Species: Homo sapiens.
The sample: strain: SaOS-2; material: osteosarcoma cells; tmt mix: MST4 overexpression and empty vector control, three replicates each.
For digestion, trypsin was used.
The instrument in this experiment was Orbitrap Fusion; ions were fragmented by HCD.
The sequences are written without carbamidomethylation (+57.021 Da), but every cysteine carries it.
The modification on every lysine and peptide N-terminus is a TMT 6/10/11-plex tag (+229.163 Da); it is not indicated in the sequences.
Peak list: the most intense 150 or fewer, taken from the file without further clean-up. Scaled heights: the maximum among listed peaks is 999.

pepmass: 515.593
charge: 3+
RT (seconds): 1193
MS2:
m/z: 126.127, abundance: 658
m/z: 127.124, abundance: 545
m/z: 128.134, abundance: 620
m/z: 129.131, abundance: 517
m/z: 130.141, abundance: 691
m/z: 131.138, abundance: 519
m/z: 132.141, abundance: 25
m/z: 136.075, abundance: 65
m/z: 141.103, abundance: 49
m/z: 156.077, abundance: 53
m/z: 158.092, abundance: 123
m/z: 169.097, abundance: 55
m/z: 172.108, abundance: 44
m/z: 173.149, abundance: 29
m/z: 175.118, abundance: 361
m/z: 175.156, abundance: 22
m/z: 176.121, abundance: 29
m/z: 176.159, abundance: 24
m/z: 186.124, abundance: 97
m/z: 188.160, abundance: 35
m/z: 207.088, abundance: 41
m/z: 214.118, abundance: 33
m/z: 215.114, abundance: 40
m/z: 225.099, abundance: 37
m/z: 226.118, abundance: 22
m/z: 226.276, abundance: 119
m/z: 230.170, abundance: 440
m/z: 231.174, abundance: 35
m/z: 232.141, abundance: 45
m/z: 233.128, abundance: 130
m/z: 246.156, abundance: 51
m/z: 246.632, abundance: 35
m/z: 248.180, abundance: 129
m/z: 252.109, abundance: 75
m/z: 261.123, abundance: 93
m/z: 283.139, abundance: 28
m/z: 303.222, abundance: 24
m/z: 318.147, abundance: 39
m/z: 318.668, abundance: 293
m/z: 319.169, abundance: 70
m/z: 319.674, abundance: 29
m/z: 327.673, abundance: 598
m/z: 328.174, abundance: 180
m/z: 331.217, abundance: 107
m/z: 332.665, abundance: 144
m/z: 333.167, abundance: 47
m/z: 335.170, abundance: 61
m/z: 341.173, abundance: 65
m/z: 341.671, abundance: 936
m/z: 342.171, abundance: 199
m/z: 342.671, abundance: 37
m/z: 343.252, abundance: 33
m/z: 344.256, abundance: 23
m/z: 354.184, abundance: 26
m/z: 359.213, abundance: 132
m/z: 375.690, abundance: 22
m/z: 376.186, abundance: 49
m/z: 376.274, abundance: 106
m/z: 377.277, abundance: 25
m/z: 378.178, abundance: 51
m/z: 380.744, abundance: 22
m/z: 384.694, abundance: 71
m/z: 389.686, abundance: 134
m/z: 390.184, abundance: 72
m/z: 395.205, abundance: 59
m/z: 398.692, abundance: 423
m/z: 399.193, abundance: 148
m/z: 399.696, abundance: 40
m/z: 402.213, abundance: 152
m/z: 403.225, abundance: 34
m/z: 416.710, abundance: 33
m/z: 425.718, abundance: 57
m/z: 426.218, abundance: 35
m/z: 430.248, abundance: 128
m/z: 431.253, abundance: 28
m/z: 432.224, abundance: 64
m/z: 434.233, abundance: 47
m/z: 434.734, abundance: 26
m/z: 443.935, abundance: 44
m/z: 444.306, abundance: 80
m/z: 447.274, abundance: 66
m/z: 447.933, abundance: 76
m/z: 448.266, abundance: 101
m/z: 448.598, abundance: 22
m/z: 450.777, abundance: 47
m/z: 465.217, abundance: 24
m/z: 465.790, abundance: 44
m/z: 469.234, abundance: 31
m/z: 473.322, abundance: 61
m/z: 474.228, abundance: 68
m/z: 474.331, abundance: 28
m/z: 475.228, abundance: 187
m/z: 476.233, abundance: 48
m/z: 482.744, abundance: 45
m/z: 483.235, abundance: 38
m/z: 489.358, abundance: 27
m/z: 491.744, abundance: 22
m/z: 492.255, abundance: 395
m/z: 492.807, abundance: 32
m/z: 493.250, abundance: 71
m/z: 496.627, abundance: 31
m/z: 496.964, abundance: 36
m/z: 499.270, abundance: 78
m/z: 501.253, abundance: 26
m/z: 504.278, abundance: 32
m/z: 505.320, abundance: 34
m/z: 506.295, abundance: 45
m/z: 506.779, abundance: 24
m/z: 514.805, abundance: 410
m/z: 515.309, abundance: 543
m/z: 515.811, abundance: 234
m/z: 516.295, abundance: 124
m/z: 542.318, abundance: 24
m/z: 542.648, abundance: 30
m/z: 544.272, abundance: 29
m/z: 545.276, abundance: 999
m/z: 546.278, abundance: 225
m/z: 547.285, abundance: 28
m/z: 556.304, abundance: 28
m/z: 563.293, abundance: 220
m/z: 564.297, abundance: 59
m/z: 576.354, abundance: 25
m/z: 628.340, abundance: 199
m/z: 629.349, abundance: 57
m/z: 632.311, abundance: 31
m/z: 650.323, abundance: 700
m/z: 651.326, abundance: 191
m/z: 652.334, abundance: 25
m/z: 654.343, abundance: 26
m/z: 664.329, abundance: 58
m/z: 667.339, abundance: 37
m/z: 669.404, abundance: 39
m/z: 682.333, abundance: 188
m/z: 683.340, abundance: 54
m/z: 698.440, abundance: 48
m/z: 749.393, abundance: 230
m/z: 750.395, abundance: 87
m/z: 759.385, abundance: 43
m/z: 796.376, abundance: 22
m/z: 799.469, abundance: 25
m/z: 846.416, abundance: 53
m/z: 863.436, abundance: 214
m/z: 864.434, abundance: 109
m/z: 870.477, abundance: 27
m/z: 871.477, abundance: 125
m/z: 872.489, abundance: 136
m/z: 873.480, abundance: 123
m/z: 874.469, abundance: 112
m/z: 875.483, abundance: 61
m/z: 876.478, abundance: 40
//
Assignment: EAN(+0.98)HNVSAPYGR
Confidence in the match: very high
PTMs: deamidation on N3
Chemical formula: C63[13C]4H102N19[15N]O22
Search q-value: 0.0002
Observed mass: 1543.757 Da
Residues the ladder does not order: none
Peak labels:
tag reporter: 126.127
tag reporter: 127.124
tag reporter: 128.134
tag reporter: 129.131
tag reporter: 130.141
tag reporter: 131.138
tag reporter iso1: 132.141
immonium Y: 136.075
int AP-CO: 141.103
y1-NH3: 158.092
int AP: 169.097
y1: 175.118
y1 iso1: 176.121
int NV-CO: 186.124
int NV: 214.118
y2-NH3: 215.114
intact tag: 230.170
intact tag iso1: 231.174
y2: 232.141
int PY-CO: 233.128
y4++: 246.632
int HN: 252.109
int PY: 261.123
int PYG: 318.147
a1: 331.217
b4-H2O++: 332.665
b4-H2O++ iso1: 333.167
b4++: 341.671
b4++ iso1: 342.171
b4++ iso2: 342.671
b1: 359.213
y3-NH3: 378.178
b5-H2O++: 389.686
b5-H2O++ iso1: 390.184
y3: 395.205
b5++: 398.692
b5++ iso1: 399.193
b5++ iso2: 399.696
b2: 430.248
b2 iso1: 431.253
y8++: 432.224
y4-NH3: 475.228
y4-NH3 iso1: 476.233
b7++: 491.744
y4: 492.255
b3: 545.276
b3 iso1: 546.278
b3 iso2: 547.285
y5: 563.293
y5 iso1: 564.297
y6-H2O: 632.311
y6: 650.323
y6 iso1: 651.326
y6 iso2: 652.334
a4: 654.343
b4-H2O: 664.329
b4: 682.333
b4 iso1: 683.340
y7: 749.393
y7 iso1: 750.395
b5: 796.376
y8-NH3: 846.416
y8: 863.436
y8 iso1: 864.434